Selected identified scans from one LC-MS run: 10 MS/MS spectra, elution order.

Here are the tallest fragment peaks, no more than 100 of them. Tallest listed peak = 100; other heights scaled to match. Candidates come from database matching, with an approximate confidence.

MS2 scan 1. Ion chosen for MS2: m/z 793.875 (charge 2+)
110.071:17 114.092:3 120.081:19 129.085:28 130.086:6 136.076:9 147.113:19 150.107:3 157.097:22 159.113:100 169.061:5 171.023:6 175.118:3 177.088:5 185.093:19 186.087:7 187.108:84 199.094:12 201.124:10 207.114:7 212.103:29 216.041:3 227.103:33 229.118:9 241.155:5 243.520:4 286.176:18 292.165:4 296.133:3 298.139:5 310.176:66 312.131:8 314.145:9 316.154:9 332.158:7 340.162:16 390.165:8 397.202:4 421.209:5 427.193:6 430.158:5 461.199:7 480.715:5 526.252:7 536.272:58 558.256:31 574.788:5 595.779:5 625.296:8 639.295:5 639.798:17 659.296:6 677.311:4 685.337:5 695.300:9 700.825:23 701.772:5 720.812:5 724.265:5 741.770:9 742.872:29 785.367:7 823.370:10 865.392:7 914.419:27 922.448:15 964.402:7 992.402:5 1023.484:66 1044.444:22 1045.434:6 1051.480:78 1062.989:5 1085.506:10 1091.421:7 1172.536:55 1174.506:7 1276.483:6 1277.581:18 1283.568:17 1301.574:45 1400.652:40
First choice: SVVESYVQHPEYK and a sodium ion in place of a proton (+21.982 Da), position not fixed by the fragments, probability 0.90
Fragment annotation:
* 110.071 = Imm-H
* 130.086 = y1-NH3
* 136.076 = Imm-Y
* 147.113 = y1
* 159.113 = a2
* 187.108 = b2
* 201.124 = internal-VE-CO
* 229.118 = internal-VE
* 286.176 = b3
* 292.165 = y2-H2O
* 310.176 = y2
* 397.202 = b4-H2O
* 461.199 = y3
* 558.256 = y4
* 639.295 = b11++
* 677.311 = y5-H2O
* 695.300 = y5
* 700.825 = y11++
* 720.812 = b12++
* 785.367 = p-NH3++
* 823.370 = y6
* 922.448 = y7
* 1085.506 = y8
* 1172.536 = y9
* 1277.581 = b11
* 1283.568 = y10-H2O
* 1301.574 = y10
* 1400.652 = y11

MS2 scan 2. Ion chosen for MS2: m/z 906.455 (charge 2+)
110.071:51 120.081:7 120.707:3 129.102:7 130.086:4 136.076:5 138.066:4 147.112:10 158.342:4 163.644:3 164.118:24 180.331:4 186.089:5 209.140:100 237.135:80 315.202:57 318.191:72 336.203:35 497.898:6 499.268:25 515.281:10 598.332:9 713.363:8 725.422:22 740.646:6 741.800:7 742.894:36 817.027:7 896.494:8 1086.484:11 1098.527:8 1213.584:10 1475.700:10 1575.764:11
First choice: HVVYVDSN[+0.9840]GNPIAEPAK at M+1, probability 0.85; else other, probability 0.15
Fragment annotation:
* 110.071 = Imm-H
* 129.102 = y1-H2O
* 130.086 = y1-NH3
* 136.076 = Imm-Y
* 147.112 = y1
* 209.140 = a2
* 237.135 = b2
* 315.202 = y3
* 318.191 = b3-H2O
* 336.203 = b3
* 499.268 = b4
* 515.281 = y5
* 598.332 = b5
* 713.363 = b6
* 725.422 = y7
* 896.494 = y9
* 1086.484 = b10
* 1098.527 = y11
* 1213.584 = y12
* 1475.700 = y14
* 1575.764 = b15-H2O

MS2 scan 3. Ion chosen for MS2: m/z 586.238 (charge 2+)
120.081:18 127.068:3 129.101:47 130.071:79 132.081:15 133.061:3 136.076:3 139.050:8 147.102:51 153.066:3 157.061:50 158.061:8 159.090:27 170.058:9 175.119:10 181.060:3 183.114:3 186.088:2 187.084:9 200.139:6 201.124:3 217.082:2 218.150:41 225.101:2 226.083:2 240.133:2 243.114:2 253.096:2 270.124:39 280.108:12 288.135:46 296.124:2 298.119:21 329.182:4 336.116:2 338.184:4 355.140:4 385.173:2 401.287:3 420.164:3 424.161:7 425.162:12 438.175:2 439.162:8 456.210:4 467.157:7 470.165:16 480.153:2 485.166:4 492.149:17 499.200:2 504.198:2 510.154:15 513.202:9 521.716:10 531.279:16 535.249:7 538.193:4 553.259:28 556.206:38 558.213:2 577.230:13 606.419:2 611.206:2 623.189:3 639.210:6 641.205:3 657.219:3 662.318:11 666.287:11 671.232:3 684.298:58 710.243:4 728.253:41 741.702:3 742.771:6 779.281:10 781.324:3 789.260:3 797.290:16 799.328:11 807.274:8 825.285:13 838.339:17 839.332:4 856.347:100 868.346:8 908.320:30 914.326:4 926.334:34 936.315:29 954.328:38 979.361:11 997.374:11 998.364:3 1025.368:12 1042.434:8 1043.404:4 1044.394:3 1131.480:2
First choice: EWGDMPSEAK with a sodium ion in place of a proton (+21.982 Da) (unlocalised), probability 0.90
Fragment annotation:
* 129.101 = y1-H2O
* 159.090 = Imm-W
* 200.139 = y2-H2O
* 201.124 = y2-NH3
* 218.150 = y2
* 288.135 = a2
* 298.119 = b2-H2O
* 329.182 = y3-H2O
* 355.140 = b3-H2O
* 385.173 = internal-PSEA
* 420.164 = y8-NH3++
* 492.149 = b4-H2O
* 510.154 = b4
* 513.202 = y9-NH3++
* 521.716 = y9++
* 531.279 = y5
* 577.230 = p-H2O++
* 623.189 = b5-H2O
* 641.205 = b5
* 662.318 = y6
* 781.324 = y7-H2O
* 797.290 = a7
* 799.328 = y7
* 807.274 = b7-H2O
* 825.285 = b7
* 838.339 = y8-H2O
* 839.332 = y8-NH3
* 856.347 = y8
* 926.334 = a8
* 936.315 = b8-H2O
* 954.328 = b8
* 997.374 = a9
* 1025.368 = b9
* 1042.434 = y9

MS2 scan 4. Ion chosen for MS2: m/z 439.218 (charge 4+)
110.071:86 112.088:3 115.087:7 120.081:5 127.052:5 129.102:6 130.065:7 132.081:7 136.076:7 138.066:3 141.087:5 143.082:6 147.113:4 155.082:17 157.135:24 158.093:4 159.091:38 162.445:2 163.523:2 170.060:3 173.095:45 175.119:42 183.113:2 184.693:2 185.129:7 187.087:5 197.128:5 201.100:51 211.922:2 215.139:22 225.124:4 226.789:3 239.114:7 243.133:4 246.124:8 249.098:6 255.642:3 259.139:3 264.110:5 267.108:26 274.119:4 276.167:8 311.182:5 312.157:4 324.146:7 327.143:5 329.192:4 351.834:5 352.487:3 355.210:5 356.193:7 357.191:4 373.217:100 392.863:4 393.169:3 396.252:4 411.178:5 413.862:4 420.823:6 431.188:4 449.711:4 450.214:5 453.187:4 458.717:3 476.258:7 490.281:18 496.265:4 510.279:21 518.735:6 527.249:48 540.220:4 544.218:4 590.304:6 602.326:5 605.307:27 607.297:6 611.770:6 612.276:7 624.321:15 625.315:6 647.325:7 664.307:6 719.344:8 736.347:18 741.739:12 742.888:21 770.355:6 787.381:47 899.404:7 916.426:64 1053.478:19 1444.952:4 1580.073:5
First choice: IAELSWHEYNHPTR at M+1, probability 0.99
Fragment annotation:
* 110.071 = Imm-H
* 112.088 = Imm-R-NH3
* 136.076 = Imm-Y
* 157.135 = a2
* 158.093 = y1-NH3
* 159.091 = Imm-W
* 175.119 = y1
* 185.129 = b2
* 215.139 = internal-EL-CO
* 225.124 = internal-EL-H2O
* 239.114 = internal-HE-CO
* 243.133 = internal-EL
* 246.124 = internal-SW-CO
* 249.098 = internal-HE-H2O
* 255.642 = y4++
* 259.139 = y2-NH3
* 267.108 = internal-HE
* 274.119 = internal-SW
* 276.167 = y2
* 324.146 = internal-WH
* 351.834 = y8+++
* 355.210 = y3-H2O
* 356.193 = y3-NH3
* 373.217 = y3
* 393.169 = internal-SWH-H2O
* 411.178 = internal-SWH
* 413.862 = y9+++
* 449.711 = y7-H2O++
* 450.214 = y7-H2O++ 13C
* 453.187 = internal-WHE
* 458.717 = y7++
* 510.279 = y4
* 518.735 = y8-NH3++
* 527.249 = y8++
* 540.220 = internal-SWHE
* 544.218 = internal-HEYN
* 607.297 = y5-NH3
* 611.770 = y9-NH3++
* 612.276 = y9-NH3++ 13C
* 624.321 = y5
* 770.355 = y6-NH3
* 787.381 = y6
* 899.404 = y7-NH3
* 916.426 = y7
* 1053.478 = y8

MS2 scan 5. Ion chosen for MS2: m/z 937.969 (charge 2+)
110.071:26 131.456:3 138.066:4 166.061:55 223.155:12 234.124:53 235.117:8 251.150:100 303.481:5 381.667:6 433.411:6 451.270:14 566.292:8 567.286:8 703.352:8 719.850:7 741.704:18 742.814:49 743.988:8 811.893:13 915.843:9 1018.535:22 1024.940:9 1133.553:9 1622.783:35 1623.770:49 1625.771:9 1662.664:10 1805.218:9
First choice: IHPSSFADTTLHDYLR at M+2, probability 0.90
Fragment annotation:
* 110.071 = Imm-H
* 223.155 = a2
* 235.117 = internal-HP
* 251.150 = b2
* 451.270 = y3
* 566.292 = y4
* 567.286 = y9++
* 703.352 = y5
* 719.850 = y12++
* 811.893 = y14++
* 1018.535 = y8
* 1133.553 = y9
* 1622.783 = y14

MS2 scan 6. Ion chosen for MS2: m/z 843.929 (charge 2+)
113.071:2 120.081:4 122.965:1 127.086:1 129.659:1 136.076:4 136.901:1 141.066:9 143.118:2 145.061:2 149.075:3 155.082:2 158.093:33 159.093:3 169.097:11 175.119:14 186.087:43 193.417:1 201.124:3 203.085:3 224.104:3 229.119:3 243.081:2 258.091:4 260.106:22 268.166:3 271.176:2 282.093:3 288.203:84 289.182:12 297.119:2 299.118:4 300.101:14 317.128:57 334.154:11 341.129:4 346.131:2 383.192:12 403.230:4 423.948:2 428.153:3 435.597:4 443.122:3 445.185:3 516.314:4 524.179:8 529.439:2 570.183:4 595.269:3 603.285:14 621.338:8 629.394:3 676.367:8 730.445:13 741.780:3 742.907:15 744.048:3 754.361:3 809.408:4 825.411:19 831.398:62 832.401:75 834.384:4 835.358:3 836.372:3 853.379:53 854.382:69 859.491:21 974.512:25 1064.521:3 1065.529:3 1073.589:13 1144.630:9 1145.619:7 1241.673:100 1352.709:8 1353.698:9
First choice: NAMQPAVDETILDLR at M+1, probability 0.99
Fragment annotation:
* 158.093 = a2
* 169.097 = internal-PA
* 175.119 = y1
* 186.087 = b2
* 201.124 = internal-LD-CO
* 203.085 = internal-AM
* 229.119 = internal-LD
* 260.106 = internal-MQ
* 268.166 = internal-PAV
* 271.176 = y2-NH3
* 288.203 = y2
* 299.118 = b3-H2O
* 300.101 = b3-NH3
* 317.128 = b3
* 383.192 = internal-PAVD
* 403.230 = y3
* 445.185 = b4
* 516.314 = y4
* 595.269 = b6-H2O
* 621.338 = y11++
* 629.394 = y5
* 676.367 = y12-H2O++
* 730.445 = y6
* 859.491 = y7
* 974.512 = y8
* 1073.589 = y9
* 1144.630 = y10
* 1241.673 = y11
* 1352.709 = y12-NH3

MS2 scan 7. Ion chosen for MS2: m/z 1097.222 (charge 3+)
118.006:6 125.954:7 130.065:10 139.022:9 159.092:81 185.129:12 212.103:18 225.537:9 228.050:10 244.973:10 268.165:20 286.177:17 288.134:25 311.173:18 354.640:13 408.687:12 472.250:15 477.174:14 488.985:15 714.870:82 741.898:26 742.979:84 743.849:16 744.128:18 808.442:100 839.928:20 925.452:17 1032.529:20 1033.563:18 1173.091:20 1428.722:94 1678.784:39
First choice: LATWLENNPNVAWVSYPGLESHPSHQLAR at M+3, probability 0.90
Fragment annotation:
* 159.092 = Imm-W
* 185.129 = b2
* 212.103 = internal-NP
* 268.165 = b3-H2O
* 286.177 = b3
* 288.134 = internal-TW
* 311.173 = internal-PNV
* 472.250 = b4
* 714.870 = y13++
* 808.442 = y7
* 839.928 = y15++
* 925.452 = b8-NH3
* 1032.529 = y9
* 1173.091 = y21++
* 1428.722 = y13

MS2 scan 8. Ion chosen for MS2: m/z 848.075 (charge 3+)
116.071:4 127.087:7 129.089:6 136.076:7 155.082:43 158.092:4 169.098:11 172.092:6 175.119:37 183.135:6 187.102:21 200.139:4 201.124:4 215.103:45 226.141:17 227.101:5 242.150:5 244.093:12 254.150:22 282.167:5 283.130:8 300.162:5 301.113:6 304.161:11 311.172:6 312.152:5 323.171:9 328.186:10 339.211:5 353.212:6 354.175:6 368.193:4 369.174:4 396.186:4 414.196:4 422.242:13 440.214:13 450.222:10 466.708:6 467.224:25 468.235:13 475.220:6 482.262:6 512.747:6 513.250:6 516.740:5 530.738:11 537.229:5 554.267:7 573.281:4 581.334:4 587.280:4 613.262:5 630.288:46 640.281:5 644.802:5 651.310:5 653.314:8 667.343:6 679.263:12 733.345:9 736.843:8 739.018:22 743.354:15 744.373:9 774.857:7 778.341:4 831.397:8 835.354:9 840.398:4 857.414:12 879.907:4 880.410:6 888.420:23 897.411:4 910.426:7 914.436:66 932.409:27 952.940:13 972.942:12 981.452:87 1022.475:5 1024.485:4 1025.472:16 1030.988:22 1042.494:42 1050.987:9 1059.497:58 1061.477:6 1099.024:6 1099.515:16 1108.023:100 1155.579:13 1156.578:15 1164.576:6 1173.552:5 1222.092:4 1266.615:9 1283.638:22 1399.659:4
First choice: VDLPGVGENLQDQLQGNIYYER and a sodium ion in place of a proton (+21.982 Da), position not fixed by the fragments, probability 0.90
Fragment annotation:
* 127.087 = internal-PG-CO
* 136.076 = Imm-Y
* 155.082 = internal-PG
* 158.092 = y1-NH3
* 175.119 = y1
* 215.103 = b2
* 242.150 = internal-LQ
* 244.093 = internal-EN
* 254.150 = internal-PGV
* 301.113 = internal-GEN
* 304.161 = y2
* 311.172 = internal-PGVG
* 328.186 = b3
* 414.196 = internal-GENL
* 440.214 = internal-PGVGE
* 467.224 = y3
* 482.262 = b5
* 512.747 = y8-H2O++
* 513.250 = y8-H2O++ 13C
* 581.334 = b6
* 613.262 = y4-NH3
* 630.288 = y4
* 739.018 = y19+++
* 774.857 = y12++
* 831.397 = y13++
* 857.414 = y6
* 879.907 = y14-NH3++
* 880.410 = y14-NH3++ 13C
* 888.420 = y14++
* 897.411 = y7-NH3
* 914.436 = y7
* 952.940 = y15++
* 972.942 = y16-NH3++
* 981.452 = y16++
* 1022.475 = y17-NH3++
* 1024.485 = y8-H2O
* 1025.472 = y8-NH3
* 1030.988 = y17++
* 1042.494 = y8
* 1050.987 = y18-NH3++
* 1059.497 = y18++
* 1099.024 = y19-H2O++
* 1099.515 = y19-NH3++
* 1108.023 = y19++
* 1155.579 = y9
* 1156.578 = y9 13C
* 1164.576 = y20++
* 1266.615 = y10-NH3
* 1283.638 = y10

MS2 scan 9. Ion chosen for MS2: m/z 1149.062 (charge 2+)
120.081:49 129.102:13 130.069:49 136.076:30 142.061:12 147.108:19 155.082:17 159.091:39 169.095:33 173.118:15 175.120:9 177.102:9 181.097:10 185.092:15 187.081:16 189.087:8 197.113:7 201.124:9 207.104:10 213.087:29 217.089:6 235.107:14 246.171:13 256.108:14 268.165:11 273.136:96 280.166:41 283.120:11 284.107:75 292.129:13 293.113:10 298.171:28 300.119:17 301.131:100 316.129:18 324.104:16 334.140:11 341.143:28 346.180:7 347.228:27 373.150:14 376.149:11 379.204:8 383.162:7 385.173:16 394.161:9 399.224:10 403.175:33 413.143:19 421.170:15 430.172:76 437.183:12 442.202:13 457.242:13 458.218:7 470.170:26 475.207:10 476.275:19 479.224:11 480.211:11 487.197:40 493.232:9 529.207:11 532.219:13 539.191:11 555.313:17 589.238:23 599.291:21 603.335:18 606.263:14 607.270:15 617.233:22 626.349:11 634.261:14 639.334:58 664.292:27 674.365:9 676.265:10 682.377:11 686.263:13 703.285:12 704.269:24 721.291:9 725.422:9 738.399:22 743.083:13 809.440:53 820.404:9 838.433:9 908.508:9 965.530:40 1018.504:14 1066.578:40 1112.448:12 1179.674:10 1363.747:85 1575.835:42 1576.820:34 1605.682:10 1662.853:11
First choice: NWEGFSPDPSLTGVAVYETVK at M+1, probability 0.99
Fragment annotation:
* 120.081 = Imm-F
* 129.102 = y1-H2O
* 136.076 = Imm-Y
* 159.091 = Imm-W
* 185.092 = internal-SP
* 201.124 = internal-SL
* 213.087 = internal-PD
* 235.107 = internal-FS
* 273.136 = a2
* 283.120 = b2-H2O
* 284.107 = b2-NH3
* 292.129 = internal-GFS
* 293.113 = internal-YE
* 300.119 = internal-SPD
* 301.131 = b2
* 316.129 = internal-WE
* 334.140 = internal-EGF
* 347.228 = y3
* 373.150 = internal-WEG
* 376.149 = internal-YET-H2O
* 394.161 = internal-YET
* 399.224 = internal-PSLT
* 413.143 = b3-NH3
* 421.170 = internal-EGFS
* 430.172 = b3
* 470.170 = b4-NH3
* 476.275 = y4
* 487.197 = b4
* 493.232 = internal-VYET
* 555.313 = internal-PSLTGV
* 606.263 = a5
* 607.270 = a5 13C
* 617.233 = b5-NH3
* 634.261 = b5
* 639.334 = y5
* 682.377 = y13++
* 703.285 = b6-H2O
* 704.269 = b6-NH3
* 721.291 = b6
* 738.399 = y6
* 809.440 = y7
* 908.508 = y8
* 965.530 = y9
* 1066.578 = y10
* 1179.674 = y11
* 1363.747 = y13
* 1575.835 = y15
* 1662.853 = y16

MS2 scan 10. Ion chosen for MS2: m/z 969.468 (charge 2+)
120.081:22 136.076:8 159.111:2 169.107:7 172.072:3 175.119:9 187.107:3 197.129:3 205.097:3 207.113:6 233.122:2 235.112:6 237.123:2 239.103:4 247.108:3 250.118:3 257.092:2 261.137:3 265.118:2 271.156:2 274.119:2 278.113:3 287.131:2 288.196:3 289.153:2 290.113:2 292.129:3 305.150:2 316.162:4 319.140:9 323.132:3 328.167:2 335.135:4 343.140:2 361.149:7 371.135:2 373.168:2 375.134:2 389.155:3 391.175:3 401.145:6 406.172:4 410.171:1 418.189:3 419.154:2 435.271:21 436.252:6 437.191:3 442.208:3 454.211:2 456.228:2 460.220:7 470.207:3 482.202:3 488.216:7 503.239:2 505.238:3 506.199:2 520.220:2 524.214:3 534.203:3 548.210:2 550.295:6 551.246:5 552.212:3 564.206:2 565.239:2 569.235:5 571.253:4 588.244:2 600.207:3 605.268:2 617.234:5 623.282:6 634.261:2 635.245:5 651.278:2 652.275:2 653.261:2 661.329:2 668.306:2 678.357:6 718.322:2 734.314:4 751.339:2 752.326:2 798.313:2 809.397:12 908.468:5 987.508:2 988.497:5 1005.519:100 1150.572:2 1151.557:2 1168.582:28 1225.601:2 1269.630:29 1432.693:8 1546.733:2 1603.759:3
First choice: VSFGNYTYPVMQDFLR at M+1, probability 0.99
Fragment annotation:
* 120.081 = Imm-F
* 136.076 = Imm-Y
* 159.111 = a2
* 172.072 = internal-GN
* 175.119 = y1
* 187.107 = b2
* 197.129 = internal-PV
* 205.097 = internal-FG
* 237.123 = internal-YT-CO
* 247.108 = internal-YT-H2O
* 250.118 = internal-NY-CO
* 265.118 = internal-YT
* 274.119 = internal-SFG-H2O
* 278.113 = internal-NY
* 292.129 = internal-SFG
* 316.162 = b3-H2O
* 319.140 = internal-FGN
* 328.167 = internal-PVM
* 335.135 = internal-GNY
* 375.134 = internal-MQD
* 406.172 = internal-SFGN
* 435.271 = y3
* 456.228 = internal-PVMQ
* 482.202 = internal-FGNY
* 488.216 = b5-NH3
* 505.238 = b5
* 550.295 = y4
* 571.253 = internal-PVMQD
* 651.278 = b6-NH3
* 661.329 = y5-NH3
* 668.306 = b6
* 678.357 = y5
* 718.322 = internal-PVMQDF
* 751.339 = b7-H2O
* 752.326 = b7-NH3
* 809.397 = y6
* 908.468 = y7
* 987.508 = y8-H2O
* 988.497 = y8-NH3
* 1005.519 = y8
* 1150.572 = y9-H2O
* 1151.557 = y9-NH3
* 1168.582 = y9
* 1269.630 = y10
* 1432.693 = y11
* 1546.733 = y12
* 1603.759 = y13

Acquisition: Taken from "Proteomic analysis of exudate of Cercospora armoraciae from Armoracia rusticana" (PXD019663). Sample origin: Cercospora armoraciae. Exudate collected after 20 days on PDA; cold acetone precipitation, urea/SDS solubilisation, DTT/iodoacetamide, filter-aided trypsin digestion; nano-LC C18 120 min gradient on Q Exactive, data-dependent HCD MS/MS, label-free. Conditions of this sample: material: hyphal exudate droplets; medium: potato dextrose agar; time: 20 days growth. The digest was prepared with trypsin. Data were collected on Orbitrap Fusion Lumos.